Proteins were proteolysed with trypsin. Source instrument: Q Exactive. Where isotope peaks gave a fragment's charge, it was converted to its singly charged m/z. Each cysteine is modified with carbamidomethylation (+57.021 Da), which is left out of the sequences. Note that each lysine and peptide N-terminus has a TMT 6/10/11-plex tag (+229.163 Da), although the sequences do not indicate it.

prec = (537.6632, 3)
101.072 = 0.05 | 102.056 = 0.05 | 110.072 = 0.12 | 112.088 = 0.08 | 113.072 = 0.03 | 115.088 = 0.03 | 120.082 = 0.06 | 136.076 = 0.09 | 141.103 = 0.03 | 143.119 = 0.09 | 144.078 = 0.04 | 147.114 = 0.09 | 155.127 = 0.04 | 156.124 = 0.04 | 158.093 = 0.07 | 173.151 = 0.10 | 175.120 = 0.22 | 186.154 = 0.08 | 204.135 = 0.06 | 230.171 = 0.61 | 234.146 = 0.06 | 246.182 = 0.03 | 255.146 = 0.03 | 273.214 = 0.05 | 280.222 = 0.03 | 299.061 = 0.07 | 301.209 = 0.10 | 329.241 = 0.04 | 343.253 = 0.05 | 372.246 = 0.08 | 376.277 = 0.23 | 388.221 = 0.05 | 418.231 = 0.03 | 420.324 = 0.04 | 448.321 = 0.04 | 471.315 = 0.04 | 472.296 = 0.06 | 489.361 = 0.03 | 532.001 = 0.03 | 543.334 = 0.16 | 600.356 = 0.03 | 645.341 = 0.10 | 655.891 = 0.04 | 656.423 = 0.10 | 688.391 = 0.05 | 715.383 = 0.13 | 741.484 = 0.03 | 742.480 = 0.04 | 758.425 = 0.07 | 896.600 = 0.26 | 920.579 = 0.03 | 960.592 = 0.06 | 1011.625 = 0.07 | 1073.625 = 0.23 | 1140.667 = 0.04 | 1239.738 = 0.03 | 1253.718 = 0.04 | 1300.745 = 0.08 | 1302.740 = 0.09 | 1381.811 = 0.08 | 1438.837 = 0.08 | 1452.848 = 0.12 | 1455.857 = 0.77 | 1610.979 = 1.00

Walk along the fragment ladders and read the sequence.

Precursor at m/z 537.6632 and 3+, hence neutral mass 1609.968 Da.

y ions read from the C-terminal end; the starting point is water plus a proton (19.018):
y1 376.277: +357.259 = K(+229.16)
y3 896.600: +520.323 = a gap (could be K(+229.16) + Y, in either order)
y4 1011.625: +115.025 = D
y5 1140.667: +129.042 = E
y6 1239.738: +99.071 = V
Gap between the last y ion and the whole peptide (MH+): 371.24 = tentatively A + A, after taking off the terminal +229.16

For the b series, read from the N-terminus and start from a proton (1.007):
b1 301.209: +300.202 = A with the terminal +229.16
b2 372.246: +71.037 = A
b3 471.315: +99.069 = V
b4 600.356: +129.041 = E
b5 715.383: +115.027 = D
The last b ion falls 877.58 short of MH+ minus water, which corresponds to a stretch of undetermined residues

Sequence with mass gaps: AAVED<gap 520.323>K.

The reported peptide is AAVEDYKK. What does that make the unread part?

520.323: YK[+229.1629], 520.321 by calculation
The peptide's calculated mass is 1609.965 Da.

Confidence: 99%
Assignments:
precursor	1610.979
tag ion	230.171
y3	896.600
y1	376.277
b5	715.383
b1	301.209
imm Y	136.076
b2	372.246
y4	1011.625
a1	273.214
imm E	102.056
y5	1140.667
b3	471.315
y7(2+)	655.891
y6	1239.738
b4	600.356